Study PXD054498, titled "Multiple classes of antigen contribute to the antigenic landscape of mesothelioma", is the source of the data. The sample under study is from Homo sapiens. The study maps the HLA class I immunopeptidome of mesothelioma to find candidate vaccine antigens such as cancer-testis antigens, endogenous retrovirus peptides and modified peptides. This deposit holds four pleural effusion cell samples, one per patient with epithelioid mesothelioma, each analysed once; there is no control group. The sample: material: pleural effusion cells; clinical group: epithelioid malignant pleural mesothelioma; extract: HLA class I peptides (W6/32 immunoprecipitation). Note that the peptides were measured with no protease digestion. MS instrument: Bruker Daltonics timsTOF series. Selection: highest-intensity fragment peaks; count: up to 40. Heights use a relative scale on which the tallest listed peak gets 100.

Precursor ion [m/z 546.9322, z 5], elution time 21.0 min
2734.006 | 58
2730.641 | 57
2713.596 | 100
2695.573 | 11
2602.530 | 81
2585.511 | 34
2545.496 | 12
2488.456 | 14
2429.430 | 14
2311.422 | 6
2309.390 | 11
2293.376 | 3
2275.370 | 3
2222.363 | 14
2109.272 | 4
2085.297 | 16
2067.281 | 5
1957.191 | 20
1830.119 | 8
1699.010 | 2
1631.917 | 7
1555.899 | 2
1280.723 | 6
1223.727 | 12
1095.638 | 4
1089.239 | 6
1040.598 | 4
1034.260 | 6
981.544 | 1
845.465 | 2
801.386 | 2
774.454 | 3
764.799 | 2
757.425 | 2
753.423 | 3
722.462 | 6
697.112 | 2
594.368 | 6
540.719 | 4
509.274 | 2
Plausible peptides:
1. KGVHSHKKKKIRTSPTFRRPKTL | 90%
Mods: none
Matched intensity: 51%
Backbone bonds with an ion: 7 of 22
Precursor neutral mass: 2729.625 Da
Residues whose order the peaks leave open: K8-L23
Peak labels: y22 (2602.53) | parent (2730.64) | y22-NH3 (2585.51) | y16 (1957.19) | y17 (2085.30) | y20-NH3 (2429.43) | y18 (2222.36) | y21 (2545.50) | y20^2 (1223.73) | y19 (2309.39) | y17-H2O (2067.28) | y13-NH3 (1555.90) | b5 (509.27)